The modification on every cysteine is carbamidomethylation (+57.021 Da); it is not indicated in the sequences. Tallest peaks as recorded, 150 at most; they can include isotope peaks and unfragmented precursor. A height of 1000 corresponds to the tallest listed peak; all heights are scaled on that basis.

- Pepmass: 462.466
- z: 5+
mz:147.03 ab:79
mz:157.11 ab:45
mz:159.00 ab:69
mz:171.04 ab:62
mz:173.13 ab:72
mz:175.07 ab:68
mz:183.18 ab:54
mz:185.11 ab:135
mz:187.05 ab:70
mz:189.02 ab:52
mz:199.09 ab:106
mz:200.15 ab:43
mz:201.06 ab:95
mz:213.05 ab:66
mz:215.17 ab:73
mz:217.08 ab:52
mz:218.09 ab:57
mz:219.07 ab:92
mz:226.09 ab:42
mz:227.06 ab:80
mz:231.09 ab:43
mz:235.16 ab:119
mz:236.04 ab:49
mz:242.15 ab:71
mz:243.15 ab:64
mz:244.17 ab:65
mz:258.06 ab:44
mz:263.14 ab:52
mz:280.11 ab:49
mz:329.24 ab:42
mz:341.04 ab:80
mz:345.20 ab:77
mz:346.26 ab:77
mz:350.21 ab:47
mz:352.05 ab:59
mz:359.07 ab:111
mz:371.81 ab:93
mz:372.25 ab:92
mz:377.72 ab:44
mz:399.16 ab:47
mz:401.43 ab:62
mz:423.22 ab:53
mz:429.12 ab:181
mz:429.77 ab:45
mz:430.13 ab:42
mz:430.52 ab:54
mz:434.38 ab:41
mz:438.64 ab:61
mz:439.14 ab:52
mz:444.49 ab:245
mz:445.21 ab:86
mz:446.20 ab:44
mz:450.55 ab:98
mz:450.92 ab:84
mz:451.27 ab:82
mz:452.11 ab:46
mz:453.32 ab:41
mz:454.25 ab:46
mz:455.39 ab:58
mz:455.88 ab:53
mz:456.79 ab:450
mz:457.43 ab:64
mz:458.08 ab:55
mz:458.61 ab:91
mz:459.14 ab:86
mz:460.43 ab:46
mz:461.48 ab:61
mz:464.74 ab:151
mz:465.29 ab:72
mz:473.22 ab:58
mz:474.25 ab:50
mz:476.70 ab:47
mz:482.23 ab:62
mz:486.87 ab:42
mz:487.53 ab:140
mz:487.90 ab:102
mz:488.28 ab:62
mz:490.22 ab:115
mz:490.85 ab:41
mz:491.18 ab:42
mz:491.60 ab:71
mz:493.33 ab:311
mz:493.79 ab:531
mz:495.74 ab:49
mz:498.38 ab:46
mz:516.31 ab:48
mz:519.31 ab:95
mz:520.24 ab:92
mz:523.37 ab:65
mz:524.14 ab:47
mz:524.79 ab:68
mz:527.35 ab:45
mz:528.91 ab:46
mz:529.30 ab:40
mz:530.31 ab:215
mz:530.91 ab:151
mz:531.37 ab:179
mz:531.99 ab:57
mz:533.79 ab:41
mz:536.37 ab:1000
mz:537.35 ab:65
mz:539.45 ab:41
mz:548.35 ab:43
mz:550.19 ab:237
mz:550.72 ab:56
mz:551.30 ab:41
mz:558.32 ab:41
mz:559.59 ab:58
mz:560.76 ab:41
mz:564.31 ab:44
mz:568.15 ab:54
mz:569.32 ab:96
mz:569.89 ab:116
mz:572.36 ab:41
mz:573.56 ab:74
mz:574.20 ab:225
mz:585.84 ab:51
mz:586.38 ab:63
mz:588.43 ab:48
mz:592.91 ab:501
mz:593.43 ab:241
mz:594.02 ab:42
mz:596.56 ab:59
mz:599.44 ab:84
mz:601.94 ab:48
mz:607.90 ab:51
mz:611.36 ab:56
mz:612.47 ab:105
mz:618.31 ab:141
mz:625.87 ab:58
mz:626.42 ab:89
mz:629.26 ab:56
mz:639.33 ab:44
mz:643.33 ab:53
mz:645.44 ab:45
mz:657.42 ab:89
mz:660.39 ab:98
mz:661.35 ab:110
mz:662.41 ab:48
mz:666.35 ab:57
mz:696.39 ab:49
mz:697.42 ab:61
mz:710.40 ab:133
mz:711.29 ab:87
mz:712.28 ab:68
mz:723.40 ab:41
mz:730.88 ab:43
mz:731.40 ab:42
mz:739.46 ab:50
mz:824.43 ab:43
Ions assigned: 536.37 -> y10^2 | 592.91 -> y11^2 +L | 710.40 -> y13^2 +SF | 258.06 -> b3 +VGT | 371.81 -> b7^2 | 445.21 -> b8^2 +F
Candidate: VGTKAWVFSFLVLEVTSVLGR
Est. probability: 99%
Runners-up: n/a
Formula: C110H174N26O28 | Calculated monoisotopic mass: 2307.2991 Da | Intensity explained: 14% | Bond coverage: 5 of 20 | Organism: Homo sapiens | Order not fixed by the main ion series: V1-T3, K4-V7, S9-F10, V12-R21

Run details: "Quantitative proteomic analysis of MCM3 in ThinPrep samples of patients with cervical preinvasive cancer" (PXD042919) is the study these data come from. The sample was sourced from Homo sapiens. The sample: material: cervical cytology cells (ThinPrep liquid-based sample); method: Orbitrap Fusion, DDA. Protease for the digest: trypsin. Low-resolution MS/MS; allow 0.5 m/z on fragment masses.